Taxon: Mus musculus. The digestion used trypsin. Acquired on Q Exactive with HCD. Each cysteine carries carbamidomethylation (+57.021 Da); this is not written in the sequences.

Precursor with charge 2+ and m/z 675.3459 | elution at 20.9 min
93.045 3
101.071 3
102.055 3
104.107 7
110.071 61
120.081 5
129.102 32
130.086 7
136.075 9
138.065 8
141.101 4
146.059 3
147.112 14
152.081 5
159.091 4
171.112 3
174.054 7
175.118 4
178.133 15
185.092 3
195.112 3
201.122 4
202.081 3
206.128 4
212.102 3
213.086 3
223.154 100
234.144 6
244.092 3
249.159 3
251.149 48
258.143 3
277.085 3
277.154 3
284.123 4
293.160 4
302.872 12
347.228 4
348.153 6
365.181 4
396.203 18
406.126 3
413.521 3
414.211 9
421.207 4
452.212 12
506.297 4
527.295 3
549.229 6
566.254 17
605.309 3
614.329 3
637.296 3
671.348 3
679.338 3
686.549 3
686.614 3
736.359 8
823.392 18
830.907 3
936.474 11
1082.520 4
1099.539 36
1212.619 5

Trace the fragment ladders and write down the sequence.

With a charge of 2+, the precursor at m/z 675.3459 amounts to 1348.677 Da as a neutral molecule.

Here is the y series, read from the C-terminus and starting from water plus a proton (19.018):
y1 147.112: +128.094 = K
y ion 365.181: +218.069 = a gap that could be A + M(+15.99), or M + S
y ion 452.212: +87.031 = S
y ion 566.254: +114.042 = N
y ion 679.338: +113.084 = L/I
y ion 736.359: +57.021 = G
y ion 823.392: +87.033 = S
y ion 936.474: +113.082 = L/I
y ion 1099.539: +163.065 = Y
y ion 1212.619: +113.080 = L/I
Last y ion to whole peptide (MH+): 137.07 = H

The b ions, taken from the N-terminus, build up from a proton (1.007):
b2 251.149: +250.142 = a gap that could be H + L/I
b3 414.211: +163.062 = Y
b4 527.295: +113.084 = L/I
b5 614.329: +87.034 = S
b6 671.348: +57.019 = G

Putting the steps together: HLYLSGLNS{218.069}K. This is not a full sequence. L stands for leucine or isoleucine, which have the same mass.

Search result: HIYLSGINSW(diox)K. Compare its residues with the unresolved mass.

218.069: W(diox), 218.069 by calculation
Total: 1348.678 Da calculated, 1348.677 Da from the precursor.

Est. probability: 0.90
Fragment ions: 223.154 a2; 110.071 imm. H; 251.149 b2; 1099.539 y9; 129.102 y1-H2O; 396.203 b3-H2O; 823.392 y7; 566.254 y4; 147.112 y1; 452.212 y3; 936.474 y8; 136.075 imm. Y; 414.211 b3; 736.359 y6; 130.086 y1-NH3; 549.229 y4-NH3; 348.153 y2-NH3; 1212.619 y10; 365.181 y2; 421.207 int YLSG; 159.091 imm. W; 1082.520 y9-NH3; 201.122 int LS; 527.295 b4; 258.143 int LSG; 277.154 int IY; 679.338 y5; 614.329 b5; 171.112 int GI; 249.159 int IY-CO; 202.081 int NS; 671.348 b6